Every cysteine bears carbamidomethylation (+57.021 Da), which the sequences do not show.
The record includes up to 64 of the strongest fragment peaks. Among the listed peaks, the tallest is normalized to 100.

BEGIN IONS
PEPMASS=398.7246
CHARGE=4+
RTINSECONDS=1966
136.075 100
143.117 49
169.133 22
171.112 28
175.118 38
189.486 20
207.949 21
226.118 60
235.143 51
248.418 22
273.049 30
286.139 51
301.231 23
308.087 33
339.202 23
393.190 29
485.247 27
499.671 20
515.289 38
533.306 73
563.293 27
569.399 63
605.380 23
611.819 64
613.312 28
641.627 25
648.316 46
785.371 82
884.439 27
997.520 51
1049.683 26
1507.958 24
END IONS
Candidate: AGLKPQLVHYYFR
Certainty: confident
PTMs: none | Molecular formula: C77H114N20O17 | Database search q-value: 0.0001 | Protein match: Transcriptional regulator, TetR family (MSMEI_4657, I7GCW3) | Protein positions: 43-55 | Species: Mycolicibacterium smegmatis
Fragment annotation: immonium Y 136.075; y1 175.118; internal PQL 339.202; y5²⁺ 393.190; y3 485.247; y8²⁺ 563.293; y9²⁺ 611.819; y4 648.316; y5 785.371; y6 884.439; y7 997.520

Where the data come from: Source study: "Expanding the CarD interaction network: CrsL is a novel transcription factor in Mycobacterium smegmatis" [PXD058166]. The sample under study is from Mycolicibacterium smegmatis. Experimental condition: material: cells; genotype: ApeB-FLAG; treatment: anhydrotetracycline induction; dose: 10 ng/mL anhydrotetracycline; time: stationary phase (24 h); medium: Middlebrook 7H9 with 0.2% glycerol and 0.05% Tween 80; extract: anti-FLAG immunoprecipitation eluate. The proteins underwent trypsin digestion. Fragmentation was carried out by HCD, with Orbitrap Fusion Lumos as the instrument.